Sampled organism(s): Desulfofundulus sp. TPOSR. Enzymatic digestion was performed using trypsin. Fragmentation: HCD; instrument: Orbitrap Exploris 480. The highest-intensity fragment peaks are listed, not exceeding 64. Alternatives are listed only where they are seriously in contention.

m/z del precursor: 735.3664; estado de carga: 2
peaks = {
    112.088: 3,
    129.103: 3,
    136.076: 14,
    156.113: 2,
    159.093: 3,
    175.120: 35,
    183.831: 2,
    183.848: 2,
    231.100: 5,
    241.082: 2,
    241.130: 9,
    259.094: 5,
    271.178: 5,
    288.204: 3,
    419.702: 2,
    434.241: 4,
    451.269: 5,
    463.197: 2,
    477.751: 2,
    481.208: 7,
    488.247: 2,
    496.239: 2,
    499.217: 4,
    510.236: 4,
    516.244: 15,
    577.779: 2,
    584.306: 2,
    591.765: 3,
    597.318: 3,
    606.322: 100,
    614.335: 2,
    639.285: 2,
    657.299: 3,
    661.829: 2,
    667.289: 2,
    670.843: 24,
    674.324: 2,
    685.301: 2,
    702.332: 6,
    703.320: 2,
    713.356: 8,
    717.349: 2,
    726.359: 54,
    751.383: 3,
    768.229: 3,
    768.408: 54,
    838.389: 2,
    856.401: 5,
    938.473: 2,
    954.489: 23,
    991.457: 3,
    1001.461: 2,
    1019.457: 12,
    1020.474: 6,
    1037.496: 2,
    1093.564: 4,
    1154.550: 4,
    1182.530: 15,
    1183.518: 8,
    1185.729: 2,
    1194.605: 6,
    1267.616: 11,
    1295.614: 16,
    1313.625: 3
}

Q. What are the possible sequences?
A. EETRWPGYYIR - almost certain, 99%

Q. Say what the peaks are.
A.
112.088 R-NH3 immonium
136.076 Y immonium
159.093 W immonium
175.120 y1
231.100 a2
241.082 b2-H2O
259.094 b2
271.178 y2-NH3
288.204 y2
419.702 b7-H2O++
434.241 y3-NH3
451.269 y3
477.751 y7++
481.208 int. PGYY
488.247 a4
499.217 b4-NH3
510.236 b8++
516.244 b4
591.765 b9++
597.318 y9-H2O++
606.322 y9++
614.335 y4
670.843 y10++
685.301 b5-NH3
702.332 b5
726.359 precursor-H2O++
751.383 y6-NH3
768.408 y6
838.389 b7-H2O
856.401 b7
954.489 y7
1001.461 b8-H2O
1019.457 b8
1093.564 y8-NH3
1182.530 b9
1194.605 y9-NH3
1267.616 a10
1295.614 b10

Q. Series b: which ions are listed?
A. b2, b4, b5, b7, b8, b9 and b10.

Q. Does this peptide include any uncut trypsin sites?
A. No cut occurred after R4, so the count is 1.